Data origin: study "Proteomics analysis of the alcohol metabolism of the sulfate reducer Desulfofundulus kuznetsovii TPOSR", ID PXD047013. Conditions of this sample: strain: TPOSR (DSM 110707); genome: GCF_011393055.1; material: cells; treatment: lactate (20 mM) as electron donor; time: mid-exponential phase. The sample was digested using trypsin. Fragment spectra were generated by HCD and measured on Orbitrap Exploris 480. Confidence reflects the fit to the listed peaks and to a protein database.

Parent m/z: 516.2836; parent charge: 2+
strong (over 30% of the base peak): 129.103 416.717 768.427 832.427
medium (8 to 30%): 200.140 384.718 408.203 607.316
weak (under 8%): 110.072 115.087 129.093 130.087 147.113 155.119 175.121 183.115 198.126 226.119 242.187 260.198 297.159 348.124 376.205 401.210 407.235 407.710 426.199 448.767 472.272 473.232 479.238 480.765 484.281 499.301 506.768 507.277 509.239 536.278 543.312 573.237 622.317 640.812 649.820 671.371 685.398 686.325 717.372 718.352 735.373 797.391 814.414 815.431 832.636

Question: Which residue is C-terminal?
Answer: It is lysine (K).

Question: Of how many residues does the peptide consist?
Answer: It has 9 residues.

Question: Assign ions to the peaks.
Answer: 147.113 [y1 +K]; 260.198 [y2 +L]; 407.235 [y3 +M[+15.9949]]; 536.278 [y4 +E]; 607.316 [y5 +A]; 735.373 [y6 +Q]; 832.427 [y7 +P]; 416.717 [y7^2]; 480.765 [y8^2 +K]; 200.140 [b2 +AK]; 129.103 [y1-H2O]; 130.087 [y1-NH3]; 242.187 [y2-H2O]; 543.312 [y5-CH4SO]; 671.371 [y6-CH4SO]; 718.352 [y6-NH3]; 768.427 [y7-CH4SO]; 814.414 [y7-H2O]; 384.718 [y7-CH4SO^2]; 407.710 [y7-H2O^2]; 408.203 [y7-NH3^2]; 448.767 [y8-CH4SO^2]; 183.115 [b2-NH3]; 484.281 [parent-CH4SO^2]; 507.277 [parent-H2O^2]; 198.126 [internal PQ-CO]; 226.119 [internal PQ]; 297.159 [internal PQA]; 348.124 [internal AEM[+15.9949]]; 426.199 [internal PQAE]; 573.237 [internal PQAEM[+15.9949]]; 686.325 [internal PQAEM[+15.9949]L]

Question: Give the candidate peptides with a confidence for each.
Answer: AKPQAEM[+15.9949]LK
Confidence: 99%

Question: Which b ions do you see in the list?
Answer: b2.